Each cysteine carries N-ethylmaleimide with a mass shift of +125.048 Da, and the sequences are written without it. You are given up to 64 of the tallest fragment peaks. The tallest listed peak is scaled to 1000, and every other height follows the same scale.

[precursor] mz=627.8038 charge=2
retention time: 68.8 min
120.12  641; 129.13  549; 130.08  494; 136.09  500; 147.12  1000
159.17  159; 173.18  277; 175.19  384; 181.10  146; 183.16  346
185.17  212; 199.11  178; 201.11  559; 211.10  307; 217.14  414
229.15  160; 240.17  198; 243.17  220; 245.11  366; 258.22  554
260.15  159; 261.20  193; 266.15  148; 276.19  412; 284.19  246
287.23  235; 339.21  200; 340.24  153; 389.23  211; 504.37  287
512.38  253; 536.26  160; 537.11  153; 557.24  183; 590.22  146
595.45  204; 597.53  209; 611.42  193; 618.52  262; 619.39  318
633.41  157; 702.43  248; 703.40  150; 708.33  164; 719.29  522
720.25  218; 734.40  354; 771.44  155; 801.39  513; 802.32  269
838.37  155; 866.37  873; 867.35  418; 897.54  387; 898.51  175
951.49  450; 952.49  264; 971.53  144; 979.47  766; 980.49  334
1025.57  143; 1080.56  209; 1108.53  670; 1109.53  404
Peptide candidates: unknown

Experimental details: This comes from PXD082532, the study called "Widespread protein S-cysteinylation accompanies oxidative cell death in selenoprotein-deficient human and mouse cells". The study's record names Homo sapiens and Mus musculus. Sample conditions: extract: in-gel tryptic digest. Protease used: trypsin. Data were collected with HCD fragmentation on Orbitrap Fusion Lumos. Fragments were measured at unit resolution, so match them within 0.5 m/z.